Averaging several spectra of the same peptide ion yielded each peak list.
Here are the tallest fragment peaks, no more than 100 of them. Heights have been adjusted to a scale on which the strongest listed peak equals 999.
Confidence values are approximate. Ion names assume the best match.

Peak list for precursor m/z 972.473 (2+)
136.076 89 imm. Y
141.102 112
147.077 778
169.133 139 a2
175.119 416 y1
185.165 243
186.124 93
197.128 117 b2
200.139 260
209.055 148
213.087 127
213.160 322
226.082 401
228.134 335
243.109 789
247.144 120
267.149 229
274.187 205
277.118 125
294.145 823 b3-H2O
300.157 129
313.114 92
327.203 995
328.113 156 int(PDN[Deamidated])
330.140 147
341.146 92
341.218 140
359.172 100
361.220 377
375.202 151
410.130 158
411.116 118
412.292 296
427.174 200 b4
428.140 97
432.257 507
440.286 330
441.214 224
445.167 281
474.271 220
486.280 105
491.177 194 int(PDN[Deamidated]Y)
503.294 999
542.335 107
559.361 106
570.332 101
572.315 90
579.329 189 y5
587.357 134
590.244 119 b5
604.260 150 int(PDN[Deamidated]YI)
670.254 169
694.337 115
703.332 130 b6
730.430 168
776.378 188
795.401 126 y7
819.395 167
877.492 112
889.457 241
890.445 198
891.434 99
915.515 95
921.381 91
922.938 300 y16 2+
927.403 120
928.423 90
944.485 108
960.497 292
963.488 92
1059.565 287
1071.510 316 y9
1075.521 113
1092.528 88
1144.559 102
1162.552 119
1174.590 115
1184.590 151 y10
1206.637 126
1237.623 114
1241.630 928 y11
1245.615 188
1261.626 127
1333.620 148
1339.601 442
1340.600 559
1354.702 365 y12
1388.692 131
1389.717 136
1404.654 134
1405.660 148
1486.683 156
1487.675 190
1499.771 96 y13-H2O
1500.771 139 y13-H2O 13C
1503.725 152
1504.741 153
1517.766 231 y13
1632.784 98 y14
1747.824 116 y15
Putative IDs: {"VPDN[Deamidated]YIGLFETDSGFLR": "high"}
Molecular formula: C89H130N20O29
Calculated monoisotopic mass: 1942.9313 Da
Cleavages seen: 11 of 16
From protein: N-methyl-L-tryptophan oxidase (solA, P40874)
Protein positions: 131-147

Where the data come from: Source species: Escherichia coli. Tandem mass spectra were obtained by HCD.